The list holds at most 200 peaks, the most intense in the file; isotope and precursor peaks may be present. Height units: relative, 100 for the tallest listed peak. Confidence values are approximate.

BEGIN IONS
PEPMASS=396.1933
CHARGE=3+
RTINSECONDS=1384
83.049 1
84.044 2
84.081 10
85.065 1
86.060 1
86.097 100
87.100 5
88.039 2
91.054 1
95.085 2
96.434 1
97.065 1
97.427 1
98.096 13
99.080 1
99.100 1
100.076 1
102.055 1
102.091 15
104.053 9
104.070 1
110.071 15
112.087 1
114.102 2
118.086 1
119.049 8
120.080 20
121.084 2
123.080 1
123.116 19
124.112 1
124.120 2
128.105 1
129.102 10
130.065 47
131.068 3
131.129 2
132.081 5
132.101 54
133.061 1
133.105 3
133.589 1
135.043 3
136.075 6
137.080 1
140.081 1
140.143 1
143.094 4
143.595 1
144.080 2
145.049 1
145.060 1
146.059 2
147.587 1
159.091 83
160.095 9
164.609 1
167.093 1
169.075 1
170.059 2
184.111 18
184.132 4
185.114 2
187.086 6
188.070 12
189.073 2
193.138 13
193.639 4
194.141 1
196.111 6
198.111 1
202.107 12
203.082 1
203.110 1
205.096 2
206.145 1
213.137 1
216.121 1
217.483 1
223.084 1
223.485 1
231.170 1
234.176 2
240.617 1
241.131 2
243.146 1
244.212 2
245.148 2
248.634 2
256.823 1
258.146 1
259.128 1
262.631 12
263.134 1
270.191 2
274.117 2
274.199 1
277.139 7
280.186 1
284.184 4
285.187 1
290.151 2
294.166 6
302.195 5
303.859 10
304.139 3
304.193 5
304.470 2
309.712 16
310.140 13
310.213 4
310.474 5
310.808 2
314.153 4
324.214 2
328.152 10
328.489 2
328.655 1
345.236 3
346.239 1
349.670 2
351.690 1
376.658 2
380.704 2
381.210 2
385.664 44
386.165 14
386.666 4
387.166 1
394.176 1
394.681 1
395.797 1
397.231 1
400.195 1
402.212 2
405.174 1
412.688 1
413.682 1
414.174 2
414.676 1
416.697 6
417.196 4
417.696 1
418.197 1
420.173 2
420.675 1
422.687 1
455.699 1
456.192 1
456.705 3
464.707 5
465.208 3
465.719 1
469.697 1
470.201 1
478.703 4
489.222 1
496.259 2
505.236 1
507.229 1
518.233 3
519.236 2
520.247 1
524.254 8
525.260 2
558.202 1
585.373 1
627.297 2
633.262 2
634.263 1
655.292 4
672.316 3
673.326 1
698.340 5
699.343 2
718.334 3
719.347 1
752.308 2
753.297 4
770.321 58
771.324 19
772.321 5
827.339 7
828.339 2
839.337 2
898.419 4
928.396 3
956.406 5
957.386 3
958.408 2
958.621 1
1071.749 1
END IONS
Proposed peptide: HRTEMDWVL (prob. 0.99)
Molecular formula: C52H79N15O15S
Calculated mass: 1185.5601 Da
Mass error: -1.7 ppm
Backbone bonds with an ion: 7 of 8
Taxon: Homo sapiens
Residues the ladder does not order: H1-R2
Explained peaks:
132.101	y1
231.170	y2
294.166	b2
147.587	b2++
198.111	b3++
524.254	b4
262.631	b4++
655.292	b5
328.152	b5++
770.321	b6
385.664	b6++
956.406	b7
478.703	b7++
277.139	b2-NH3
507.229	b4-NH3
752.308	b6-H2O
753.297	b6-NH3
376.658	b6-H2O++
469.697	b7-H2O++
496.259	a4
627.297	a5
518.233	int. RTEM
84.044	imm(E-H2O)
86.097	imm(L/I)
88.039	imm(D)
102.055	imm(E)
104.053	imm(M)
110.071	imm(H)
112.087	imm(R-NH3)
159.091	imm(W)
87.100	imm(L/I) isotope
133.105	y1 isotope
160.095	imm(W) isotope
263.134	b4++ isotope
328.655	b5++ isotope
386.165	b6++ isotope
386.666	b6++ 2nd isotope
387.166	b6++ 3rd isotope
470.201	b7-H2O++ isotope
519.236	int. RTEM isotope
525.260	b4 isotope
771.324	b6 isotope
772.321	b6 2nd isotope

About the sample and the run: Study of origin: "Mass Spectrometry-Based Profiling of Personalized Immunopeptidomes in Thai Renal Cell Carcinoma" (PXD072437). Species: Homo sapiens. Immunopeptidomes of renal cell carcinoma tumours from 13 patients were profiled to find tumour-specific HLA class I ligands and neoantigens. Patient exome sequencing gave personalised protein databases. Peptides were identified by database search and de novo sequencing, and each tumour's peptides were fractionated and run as a fraction series. The workflow contained no protease digestion step. Instrument: Q Exactive HF.